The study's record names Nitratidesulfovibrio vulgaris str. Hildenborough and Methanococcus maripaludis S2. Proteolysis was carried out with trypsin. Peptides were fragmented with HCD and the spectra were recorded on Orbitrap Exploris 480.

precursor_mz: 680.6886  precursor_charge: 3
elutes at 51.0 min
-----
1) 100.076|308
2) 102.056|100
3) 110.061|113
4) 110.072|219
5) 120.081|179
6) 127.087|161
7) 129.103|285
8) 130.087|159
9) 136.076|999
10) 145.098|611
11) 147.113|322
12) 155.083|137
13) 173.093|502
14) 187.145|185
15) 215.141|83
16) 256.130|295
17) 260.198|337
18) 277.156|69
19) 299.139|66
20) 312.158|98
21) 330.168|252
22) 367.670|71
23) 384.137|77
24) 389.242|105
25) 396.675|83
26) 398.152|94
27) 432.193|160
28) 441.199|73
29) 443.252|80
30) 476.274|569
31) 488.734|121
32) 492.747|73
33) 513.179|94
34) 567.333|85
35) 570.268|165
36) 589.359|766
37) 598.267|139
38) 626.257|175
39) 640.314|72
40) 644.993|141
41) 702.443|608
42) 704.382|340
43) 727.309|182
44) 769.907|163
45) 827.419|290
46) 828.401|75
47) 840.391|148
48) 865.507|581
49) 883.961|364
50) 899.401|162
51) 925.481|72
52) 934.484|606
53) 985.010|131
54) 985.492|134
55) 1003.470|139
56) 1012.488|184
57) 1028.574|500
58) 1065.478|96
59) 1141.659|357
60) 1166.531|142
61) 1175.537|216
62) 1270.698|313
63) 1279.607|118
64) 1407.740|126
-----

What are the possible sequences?
ATTLDMHELYYLLSEIK (99%)

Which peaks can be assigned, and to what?
Imm-E (102.056), Imm-H (110.072), y1-H2O (129.103), y1-NH3 (130.087), Imm-Y (136.076), a2 (145.098), y1 (147.113), b2-H2O (155.083), b2 (173.093), int(TL-CO) (187.145), int(TL) (215.141), b3-H2O (256.130), y2 (260.198), int(LY) (277.156), int(TLD-H2O) (312.158), int(TLD) (330.168), int(DMH) (384.137), y3 (389.242), int(MHE) (398.152), b8-H2O^2 (441.199), int(LLSE) (443.252), y4 (476.274), int(DMHE) (513.179), y5 (589.359), y6 (702.443), y11^2 (704.382), y12^2 (769.907), y13^2 (827.419), y7 (865.507), y14^2 (883.961), b8 (899.401), y15-H2O^2 (925.481), y15^2 (934.484), y16^2 (985.010), b9 (1012.488), y8 (1028.574), y9 (1141.659), b10 (1175.537), y10 (1270.698)

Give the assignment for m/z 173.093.
The ion observed at m/z 173.093 is b2. It represents the first 2 residues (AT), charge 1+.

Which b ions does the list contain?
b2, b8, b9 and b10.

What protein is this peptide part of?
CBS domain protein/ACT domain protein (DVU_2774, Q727T0, Nitratidesulfovibrio vulgaris), residues 61 to 77.

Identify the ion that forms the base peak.
The peak at m/z 136.076 is assigned to Imm-Y, which represents the immonium ion of tyrosine.